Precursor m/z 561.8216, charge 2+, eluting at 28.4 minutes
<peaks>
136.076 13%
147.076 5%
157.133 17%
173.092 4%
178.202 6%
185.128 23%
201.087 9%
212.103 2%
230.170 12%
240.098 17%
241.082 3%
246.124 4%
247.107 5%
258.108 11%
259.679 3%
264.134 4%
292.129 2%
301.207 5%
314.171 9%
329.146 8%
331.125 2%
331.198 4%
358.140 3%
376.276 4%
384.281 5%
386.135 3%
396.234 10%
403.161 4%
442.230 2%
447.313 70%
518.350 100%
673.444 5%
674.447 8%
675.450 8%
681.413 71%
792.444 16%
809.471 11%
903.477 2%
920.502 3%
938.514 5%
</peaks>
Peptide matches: {"ALQEYAAK(+229.16)": 0.50, "ALEQYAAK(+229.16)": 0.50}
These differ by one swap of neighbours.
Assignments, taking the likeliest candidate:
m/z 136.076: Imm-Y
m/z 157.133: a2
m/z 185.128: b2
m/z 230.170: intact tag
m/z 240.098: int(QE-H2O)
m/z 258.108: int(QE)
m/z 376.276: y1
m/z 442.230: b4
m/z 447.313: y2
m/z 518.350: y3
m/z 681.413: y4
m/z 792.444: y5-H2O
m/z 920.502: y6-H2O
m/z 938.514: y6

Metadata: The sample is from Mus musculus. Conditions of this sample: run type: fraction series; material: liver; genotype: Hlcs floxed; time: 24 h fasted; tmt mix: eGFP-injected control and iCre-injected Hlcs liver knockout; fraction: 24. Digestion of the proteins employed trypsin. Setup: Orbitrap Fusion Lumos, HCD.